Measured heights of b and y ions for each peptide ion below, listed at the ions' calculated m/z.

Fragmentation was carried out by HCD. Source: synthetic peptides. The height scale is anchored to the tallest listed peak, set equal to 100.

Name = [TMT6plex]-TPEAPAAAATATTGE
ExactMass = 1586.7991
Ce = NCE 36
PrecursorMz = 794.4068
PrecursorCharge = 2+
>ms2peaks
{148.060, 12} <y1>
{205.082, 18} <y2>
{306.130, 18} <y3>
{331.218, 35} <b1>
{407.177, 10} <y4>
{478.214, 2} <y5>
{557.313, 24} <b3>
{628.350, 100} <b4>
{725.403, 2} <b5>
{796.440, 45} <b6>
{867.477, 55} <b7>
{938.514, 41} <b8>
{1009.552, 33} <b9>
{1110.599, 14} <b10>
{1181.636, 8} <b11>
$$$$

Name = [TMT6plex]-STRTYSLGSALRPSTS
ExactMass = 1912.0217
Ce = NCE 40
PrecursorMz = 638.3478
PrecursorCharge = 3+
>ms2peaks
{106.050, 17} <y1>
{207.098, 23} <y2>
{287.679, 21} <b3(2+)>
{338.203, 14} <b4(2+)>
{391.182, 39} <y4>
{418.250, 20} <b2>
{463.251, 23} <b6(2+)>
{548.303, 24} <b8(2+)>
{591.819, 69} <b9(2+)>
{627.338, 100} <b10(2+)>
{660.367, 31} <y6>
{683.880, 66} <b11(2+)>
{731.405, 38} <y7>
{875.458, 99} <y9>
{988.542, 30} <y10>
{1075.574, 23} <y11>
{1238.638, 15} <y12>
$$$$

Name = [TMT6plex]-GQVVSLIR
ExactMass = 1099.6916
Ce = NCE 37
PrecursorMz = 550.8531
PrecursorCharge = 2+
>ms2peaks
{175.119, 100} <y1>
{287.192, 13} <b1>
{288.203, 7} <y2>
{401.287, 4} <y3>
{415.250, 33} <b2>
{488.319, 8} <y4>
{514.319, 50} <b3>
{587.388, 15} <y5>
{613.387, 39} <b4>
{686.456, 12} <y6>
{700.419, 84} <b5>
{813.503, 55} <b6>
{814.515, 26} <y7>
{926.587, 24} <b7>
$$$$

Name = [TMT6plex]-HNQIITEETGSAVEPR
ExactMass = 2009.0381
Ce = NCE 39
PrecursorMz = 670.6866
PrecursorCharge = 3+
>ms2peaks
{175.119, 6} <y1>
{241.140, 6} <b2(2+)>
{272.172, 42} <y2>
{305.169, 100} <b3(2+)>
{361.711, 31} <b4(2+)>
{367.229, 9} <b1>
{401.214, 4} <y3>
{418.253, 5} <b5(2+)>
{468.777, 3} <b6(2+)>
{481.272, 11} <b2>
{500.283, 6} <y4>
{533.298, 2} <b7(2+)>
{571.320, 6} <y5>
{597.819, 1} <b8(2+)>
{609.331, 29} <b3>
{658.352, 6} <y6>
{715.373, 16} <y7>
{722.415, 18} <b4>
{816.421, 13} <y8>
{835.499, 7} <b5>
{936.546, 1} <b6>
{945.464, 6} <y9>
{1065.589, 1} <b7>
{1074.506, 4} <y10>
{1175.554, 8} <y11>
{1288.638, 2} <y12>
$$$$

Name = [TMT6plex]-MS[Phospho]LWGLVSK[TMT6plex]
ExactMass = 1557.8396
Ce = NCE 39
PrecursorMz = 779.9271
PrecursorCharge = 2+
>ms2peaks
{361.211, 64} <b1>
{376.276, 52} <y1>
{463.308, 100} <y2>
{516.326, 4} <y7(2+)>
{528.209, 8} <b2>
{562.376, 48} <y3>
{641.293, 2} <b3>
{675.460, 22} <y4>
{732.482, 81} <y5>
{827.372, 4} <b4>
{884.394, 4} <b5>
{918.561, 43} <y6>
{997.478, 2} <b6>
{1031.645, 17} <y7>
{1096.546, 2} <b7>
$$$$

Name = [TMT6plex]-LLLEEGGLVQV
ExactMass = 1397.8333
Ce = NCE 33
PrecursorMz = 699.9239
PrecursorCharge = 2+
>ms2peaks
{118.086, 2} <y1>
{246.145, 28} <y2>
{343.254, 5} <b1>
{345.213, 5} <y3>
{456.338, 9} <b2>
{569.422, 13} <b3>
{698.465, 16} <b4>
{827.508, 13} <b5>
{884.529, 8} <b6>
{941.551, 100} <b7>
{1054.635, 87} <b8>
{1153.703, 37} <b9>
$$$$

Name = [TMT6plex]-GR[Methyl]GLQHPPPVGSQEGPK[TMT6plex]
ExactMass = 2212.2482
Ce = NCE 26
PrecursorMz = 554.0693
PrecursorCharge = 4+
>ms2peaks
{237.168, 40} <y2(2+)>
{265.679, 18} <y3(2+)>
{330.200, 4} <y4(2+)>
{330.533, 3} <b7(3+)>
{376.276, 15} <y1>
{394.229, 4} <y5(2+)>
{428.258, 12} <b10(3+)>
{437.745, 2} <y6(2+)>
{446.769, 58} <b6(2+)>
{447.265, 32} <b11(3+)>
{473.328, 81} <y2>
{476.275, 16} <b12(3+)>
{495.296, 8} <b7(2+)>
{518.962, 50} <b13(3+)>
{530.350, 100} <y3>
{561.976, 81} <b14(3+)>
{580.983, 59} <b15(3+)>
{641.883, 25} <b10(2+)>
{659.393, 40} <y4>
{661.369, 6} <y11(2+)>
{670.393, 31} <b11(2+)>
{713.909, 26} <b12(2+)>
{777.939, 23} <b13(2+)>
{842.460, 16} <b14(2+)>
{870.971, 13} <b15(2+)>
{892.531, 7} <b6>
$$$$

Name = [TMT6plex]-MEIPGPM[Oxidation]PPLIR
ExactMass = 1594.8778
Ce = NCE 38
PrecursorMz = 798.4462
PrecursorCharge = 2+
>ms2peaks
{175.119, 22} <y1>
{288.203, 3} <y2>
{361.211, 20} <b1>
{490.253, 100} <b2>
{498.340, 2} <y4>
{595.393, 15} <y5>
{603.337, 48} <b3>
{700.390, 2} <b4>
{757.412, 11} <b5>
{854.464, 1} <b6>
{993.555, 7} <y9>
{1001.500, 3} <b7>
{1106.639, 1} <y10>
$$$$

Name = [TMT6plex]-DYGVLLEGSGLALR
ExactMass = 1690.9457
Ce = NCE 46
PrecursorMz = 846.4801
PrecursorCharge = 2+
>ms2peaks
{175.119, 83} <y1>
{288.203, 9} <y2>
{345.197, 100} <b1>
{359.240, 7} <y3>
{472.324, 4} <y4>
{508.260, 29} <b2>
{529.346, 6} <y5>
{565.282, 85} <b3>
{616.378, 4} <y6>
{664.350, 92} <b4>
{673.399, 32} <y7>
{777.434, 70} <b5>
{802.442, 6} <y8>
{890.518, 16} <b6>
{915.526, 7} <y9>
{1019.561, 7} <b7>
{1028.610, 6} <y10>
{1076.583, 3} <b8>
{1127.678, 2} <y11>
{1163.615, 2} <b9>
{1184.700, 5} <y12>
{1220.636, 3} <b10>
{1347.763, 11} <y13>
$$$$

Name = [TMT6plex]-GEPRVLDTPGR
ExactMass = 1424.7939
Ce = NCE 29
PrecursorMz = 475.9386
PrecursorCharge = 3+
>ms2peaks
{175.119, 4} <y1>
{335.198, 4} <b4(2+)>
{416.234, 63} <b2>
{430.241, 19} <y4>
{498.787, 30} <b7(2+)>
{505.791, 100} <y9(2+)>
$$$$

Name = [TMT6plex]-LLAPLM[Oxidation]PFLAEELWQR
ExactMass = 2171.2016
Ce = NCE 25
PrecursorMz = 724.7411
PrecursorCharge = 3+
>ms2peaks
{175.119, 8} <y1>
{303.178, 8} <y2>
{456.338, 4} <b2>
{489.257, 21} <y3>
{527.375, 69} <b3>
{602.341, 11} <y4>
{644.838, 47} <y10(2+)>
{718.356, 6} <y11(2+)>
{731.383, 13} <y5>
{737.512, 65} <b5>
{860.426, 28} <y6>
{884.548, 100} <b6>
{931.463, 57} <y7>
{1044.547, 33} <y8>
{1128.669, 3} <b8>
{1191.616, 6} <y9>
{1288.668, 82} <y10>
$$$$

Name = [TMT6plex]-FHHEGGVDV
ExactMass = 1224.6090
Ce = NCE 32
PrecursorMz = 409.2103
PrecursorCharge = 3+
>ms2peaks
{118.086, 28} <y1>
{233.113, 14} <y2>
{326.182, 30} <b3(2+)>
{377.239, 11} <b1>
{390.703, 41} <b4(2+)>
{419.214, 34} <b5(2+)>
{447.725, 100} <b6(2+)>
{497.259, 12} <b7(2+)>
{514.298, 61} <b2>
{554.772, 37} <b8(2+)>
{651.356, 11} <b3>
{780.399, 2} <b4>
{894.442, 2} <b6>
$$$$